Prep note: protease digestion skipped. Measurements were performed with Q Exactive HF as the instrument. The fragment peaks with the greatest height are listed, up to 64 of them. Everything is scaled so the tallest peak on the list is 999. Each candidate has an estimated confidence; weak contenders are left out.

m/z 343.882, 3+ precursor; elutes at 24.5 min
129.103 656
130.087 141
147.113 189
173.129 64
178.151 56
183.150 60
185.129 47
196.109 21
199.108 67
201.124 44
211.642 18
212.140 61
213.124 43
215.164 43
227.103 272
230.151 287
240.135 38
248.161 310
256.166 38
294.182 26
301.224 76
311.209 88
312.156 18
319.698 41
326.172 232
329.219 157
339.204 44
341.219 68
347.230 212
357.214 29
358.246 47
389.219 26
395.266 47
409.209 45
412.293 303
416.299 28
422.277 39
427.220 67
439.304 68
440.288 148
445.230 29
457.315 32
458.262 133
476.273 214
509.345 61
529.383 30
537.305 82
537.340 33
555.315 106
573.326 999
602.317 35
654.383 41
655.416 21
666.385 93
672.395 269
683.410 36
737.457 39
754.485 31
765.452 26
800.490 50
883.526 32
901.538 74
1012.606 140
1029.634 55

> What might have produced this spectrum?
KTKVPEVTK, almost certain, 99%

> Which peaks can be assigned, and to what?
- 129.103: y1-H2O
- 130.087: y1-NH3
- 147.113: y1
- 173.129: int VT-CO
- 199.108: int PE-CO
- 201.124: int VT
- 212.140: b2-H2O
- 213.124: b2-NH3
- 227.103: int PE
- 230.151: b2
- 248.161: y2
- 326.172: int VPE
- 329.219: y3-H2O
- 341.219: b3-NH3
- 347.230: y3
- 358.246: b3
- 427.220: int PEVT
- 439.304: b4-H2O
- 440.288: b4-NH3
- 457.315: b4
- 458.262: y4-H2O
- 476.273: y4
- 537.340: b5-NH3
- 555.315: y5-H2O
- 573.326: y5
- 654.383: y6-H2O
- 655.416: a6
- 666.385: b6-NH3
- 672.395: y6
- 683.410: b6
- 765.452: b7-NH3
- 800.490: y7
- 883.526: b8
- 901.538: y8
- 1029.634: precursor

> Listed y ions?
y1, y2, y3, y4, y5, y6, y7 and y8.

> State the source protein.
Trinucleotide repeat-containing gene 6B protein (TNRC6B, Q9UPQ9), residues 36 to 44.